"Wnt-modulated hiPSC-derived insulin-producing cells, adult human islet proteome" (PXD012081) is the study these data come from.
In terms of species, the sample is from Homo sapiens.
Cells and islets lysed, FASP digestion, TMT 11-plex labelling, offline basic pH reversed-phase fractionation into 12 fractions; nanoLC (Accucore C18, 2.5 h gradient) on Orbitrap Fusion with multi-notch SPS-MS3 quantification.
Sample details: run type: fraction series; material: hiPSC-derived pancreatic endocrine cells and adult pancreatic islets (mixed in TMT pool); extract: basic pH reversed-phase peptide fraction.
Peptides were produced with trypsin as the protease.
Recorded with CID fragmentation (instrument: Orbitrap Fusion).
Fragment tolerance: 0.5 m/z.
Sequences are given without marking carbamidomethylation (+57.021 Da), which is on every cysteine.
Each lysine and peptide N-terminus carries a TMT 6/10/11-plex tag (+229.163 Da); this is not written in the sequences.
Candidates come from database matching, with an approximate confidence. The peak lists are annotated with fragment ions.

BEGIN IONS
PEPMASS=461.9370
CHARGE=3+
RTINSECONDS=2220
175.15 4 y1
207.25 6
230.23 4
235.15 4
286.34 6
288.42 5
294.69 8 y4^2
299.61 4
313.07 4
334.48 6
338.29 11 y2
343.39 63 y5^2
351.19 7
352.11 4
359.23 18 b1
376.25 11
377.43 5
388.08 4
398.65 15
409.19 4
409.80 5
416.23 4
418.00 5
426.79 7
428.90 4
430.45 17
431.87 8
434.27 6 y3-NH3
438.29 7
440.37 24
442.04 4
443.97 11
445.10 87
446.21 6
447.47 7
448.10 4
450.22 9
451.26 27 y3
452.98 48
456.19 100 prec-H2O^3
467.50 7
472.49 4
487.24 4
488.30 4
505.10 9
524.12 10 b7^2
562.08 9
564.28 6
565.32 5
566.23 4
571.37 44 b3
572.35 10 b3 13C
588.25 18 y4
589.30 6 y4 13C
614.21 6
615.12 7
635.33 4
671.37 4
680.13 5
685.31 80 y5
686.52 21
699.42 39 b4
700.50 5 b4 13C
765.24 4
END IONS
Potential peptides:
1) EVLQPHLYR [confident]
PTMs: only the fixed ones
Theoretical neutral mass: 1382.7873 Da
Precursor error: +1.3 ppm
Matched intensity: 50%
Bonds covered: 7 of 8
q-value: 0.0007
Protein match: Anoctamin-8 (ANO8, Q9HCE9)
Residues: 485-493
Species: Homo sapiens
Neutral mass: 1382.789 Da